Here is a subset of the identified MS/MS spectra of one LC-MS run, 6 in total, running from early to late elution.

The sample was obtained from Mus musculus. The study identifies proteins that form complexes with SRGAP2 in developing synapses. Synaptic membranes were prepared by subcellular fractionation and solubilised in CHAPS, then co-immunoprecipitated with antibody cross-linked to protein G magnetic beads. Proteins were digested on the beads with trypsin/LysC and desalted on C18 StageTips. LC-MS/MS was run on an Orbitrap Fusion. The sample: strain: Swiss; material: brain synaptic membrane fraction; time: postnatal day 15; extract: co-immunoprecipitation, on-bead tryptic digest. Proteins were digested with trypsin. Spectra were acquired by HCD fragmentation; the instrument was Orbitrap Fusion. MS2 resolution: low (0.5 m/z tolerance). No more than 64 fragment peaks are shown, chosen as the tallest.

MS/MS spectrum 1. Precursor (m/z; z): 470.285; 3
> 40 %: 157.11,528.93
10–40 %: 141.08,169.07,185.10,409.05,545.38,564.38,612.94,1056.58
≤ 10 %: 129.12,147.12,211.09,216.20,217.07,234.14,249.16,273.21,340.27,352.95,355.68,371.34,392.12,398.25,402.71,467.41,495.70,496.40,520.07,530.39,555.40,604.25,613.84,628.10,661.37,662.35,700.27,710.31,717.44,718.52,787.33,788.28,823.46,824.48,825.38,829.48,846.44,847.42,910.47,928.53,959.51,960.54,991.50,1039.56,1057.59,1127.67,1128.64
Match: SPPLEIKVLGDIK 0.99
Backbone bonds with an ion: 4 of 12; Measured neutral mass: 1407.833 Da
Annotated peaks: y1-H2O+ (129.12) | y1+ (147.12) | a2+ (157.11) | b2+ (185.10) | y5++ (273.21) | y11+++ (409.05) | y5+ (545.38) | y10-H2O++ (555.40) | y10++ (564.38) | y11++ (612.94) | b8-H2O+ (846.44) | b8-H2O+ isotope (847.42) | b9-H2O+ (959.51) | y10+ (1127.67) | y10+ isotope (1128.64)

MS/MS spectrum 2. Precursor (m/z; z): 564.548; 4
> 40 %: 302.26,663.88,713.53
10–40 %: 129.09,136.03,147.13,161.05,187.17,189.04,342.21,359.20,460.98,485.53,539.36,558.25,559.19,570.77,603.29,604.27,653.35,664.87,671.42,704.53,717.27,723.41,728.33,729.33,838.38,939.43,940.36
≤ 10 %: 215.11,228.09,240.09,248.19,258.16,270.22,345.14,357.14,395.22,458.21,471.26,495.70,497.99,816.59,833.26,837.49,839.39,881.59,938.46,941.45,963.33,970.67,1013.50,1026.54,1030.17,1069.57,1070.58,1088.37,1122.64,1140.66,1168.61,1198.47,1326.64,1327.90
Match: KEAGTKEEPVAADVINPM[Oxidation]ALR 0.90
Backbone bonds with an ion: 9 of 20; Measured neutral mass: 2254.163 Da
Annotated peaks: b2-H2O+ (240.09) | b2+ (258.16) | y2-H2O+ (270.22) | y5++ (302.26) | y3-NH3+ (342.21) | y3+ (359.20) | b9++ (485.53) | y10++ (558.25) | b11++ (570.77) | y5+ (603.29) | y5+ isotope (604.27) | b13++ (663.88) | b14-H2O++ (704.53) | b14++ (713.53) | y6+ (717.27) | b9+ (970.67) | y9-H2O+ (1026.54) | b10+ (1069.57) | b10+ isotope (1070.58) | b11+ (1140.66) | y11-H2O+ (1168.61) | b13+ (1326.64)

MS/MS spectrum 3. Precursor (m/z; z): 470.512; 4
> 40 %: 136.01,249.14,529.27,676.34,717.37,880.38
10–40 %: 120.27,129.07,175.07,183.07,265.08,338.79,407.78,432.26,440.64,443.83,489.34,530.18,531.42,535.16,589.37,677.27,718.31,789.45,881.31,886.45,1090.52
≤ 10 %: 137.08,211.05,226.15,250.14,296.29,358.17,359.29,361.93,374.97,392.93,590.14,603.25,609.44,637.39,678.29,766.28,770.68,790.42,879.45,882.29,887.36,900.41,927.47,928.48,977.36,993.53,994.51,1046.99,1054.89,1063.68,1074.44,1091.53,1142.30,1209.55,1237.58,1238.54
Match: LYFRGLENPLFPKER 0.99
Backbone bonds with an ion: 10 of 14; Measured neutral mass: 1878.019 Da
Annotated peaks: immonium Y (136.01) | y1+ (175.07) | a2+ (249.14) | y4++ (265.08) | y7+++ (296.29) | y5++ (338.79) | y3+ (432.26) | b7++ (440.64) | y7++ (443.83) | y4+ (529.27) | y4+ isotope (530.18) | y13+++ (535.16) | y14+++ (589.37) | b5+ (637.39) | y5+ (676.34) | y5+ isotope (677.27) | y6+ (789.45) | y6+ isotope (790.42) | b7+ (879.45) | y7+ (886.45) | y7+ isotope (887.36) | b8+ (993.53) | b9+ (1090.52) | b9+ isotope (1091.53)

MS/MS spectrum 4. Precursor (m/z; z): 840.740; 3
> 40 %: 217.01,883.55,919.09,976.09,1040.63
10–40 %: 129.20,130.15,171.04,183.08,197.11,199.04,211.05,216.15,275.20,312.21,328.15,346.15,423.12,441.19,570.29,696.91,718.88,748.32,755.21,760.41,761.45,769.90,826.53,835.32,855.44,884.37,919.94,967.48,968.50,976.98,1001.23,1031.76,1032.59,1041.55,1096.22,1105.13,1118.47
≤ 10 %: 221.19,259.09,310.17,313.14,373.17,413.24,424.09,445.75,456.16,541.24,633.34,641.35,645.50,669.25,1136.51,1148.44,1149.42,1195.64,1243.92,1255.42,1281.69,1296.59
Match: [Gln->pyro-Glu]-QLSEENANLQEYVEKETQEKK 0.99
Backbone bonds with an ion: 13 of 20; Measured neutral mass: 2519.198 Da
Annotated peaks: a2+ (197.11) | y2+ (275.20) | b3+ (312.21) | a4+ (413.24) | b4-H2O+ (423.12) | b4+ (441.19) | y7++ (445.75) | b5+ (570.29) | y5+ (633.34) | y10++ (641.35) | y11-H2O++ (696.91) | b7+ (755.21) | y12++ (769.90) | y13++ (826.53) | y14++ (883.55) | y15++ (919.09) | y16++ (976.09) | y17-H2O++ (1031.76) | y17++ (1040.63) | y18-H2O++ (1096.22) | y18++ (1105.13) | y9+ (1118.47) | y19++ (1148.44) | y10+ (1281.69)

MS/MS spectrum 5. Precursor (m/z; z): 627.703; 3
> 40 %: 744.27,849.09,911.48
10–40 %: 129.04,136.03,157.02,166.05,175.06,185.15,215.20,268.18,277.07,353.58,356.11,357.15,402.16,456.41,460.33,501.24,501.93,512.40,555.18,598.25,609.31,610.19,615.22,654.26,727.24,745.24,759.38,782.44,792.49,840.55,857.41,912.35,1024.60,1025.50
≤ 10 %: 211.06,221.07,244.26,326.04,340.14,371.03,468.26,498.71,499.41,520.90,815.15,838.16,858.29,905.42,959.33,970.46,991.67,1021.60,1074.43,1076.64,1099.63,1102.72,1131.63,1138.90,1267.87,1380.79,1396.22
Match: ALLTRVQEILENVQVR 0.99
Backbone bonds with an ion: 13 of 15; Measured neutral mass: 1880.087 Da
Annotated peaks: a2+ or y1-H2O+ (157.02) | y1+ (175.06) | b2+ (185.15) | y3+ (402.16) | b8++ (456.41) | y4+ (501.24) | b5+ (555.18) | y5-NH3+ or y15-H2O+++ (598.25) | y5+ (615.22) | b6+ (654.26) | y6-NH3+ (727.24) | y6+ (744.27) | y6+ isotope (745.24) | b7+ (782.44) | y13++ (792.49) | y14++ (849.09) | y7+ (857.41) | y7+ isotope (858.29) | y15++ (905.42) | b8+ (911.48) | b8+ isotope (912.35) | y8+ (970.46) | b9+ (1024.60) | b9+ isotope (1025.50) | y9+ (1099.63) | b12+ (1380.79)

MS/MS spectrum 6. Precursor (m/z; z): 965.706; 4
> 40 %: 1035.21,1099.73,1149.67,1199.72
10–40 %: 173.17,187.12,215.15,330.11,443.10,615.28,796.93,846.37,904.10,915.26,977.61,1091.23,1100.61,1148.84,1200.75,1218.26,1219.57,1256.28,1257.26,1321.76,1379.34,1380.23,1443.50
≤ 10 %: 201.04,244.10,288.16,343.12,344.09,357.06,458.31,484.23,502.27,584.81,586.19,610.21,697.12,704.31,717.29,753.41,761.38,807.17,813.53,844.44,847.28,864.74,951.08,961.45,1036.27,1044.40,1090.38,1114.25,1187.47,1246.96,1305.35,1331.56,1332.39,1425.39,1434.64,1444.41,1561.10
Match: TLDATMQTLQDMLTVEDFDVSDAFQHSRSTESIK 0.99
Backbone bonds with an ion: 19 of 33; Measured neutral mass: 3858.795 Da
Annotated peaks: a2+ (187.12) | b4++ (201.04) | b2+ (215.15) | b3+ (330.11) | y4-H2O+ (458.31) | b5-H2O+ (484.23) | b5+ (502.27) | b6-H2O+ (615.28) | y13++ (753.41) | b7+ (761.38) | y14++ (796.93) | b8-H2O+ (844.44) | y15++ (846.37) | y16++ (904.10) | precursor-H2O++++ (961.45) | y17++ (977.61) | y18++ (1035.21) | y9+ (1044.40) | y19-H2O++ (1090.38) | y19++ (1099.73) | y20++ (1148.84) | y21++ (1199.72) | y22-H2O++ (1246.96) | y22++ (1256.28) | y23++ (1321.76) | b12-H2O+ (1331.56) | y24++ (1379.34) | y25++ (1443.50)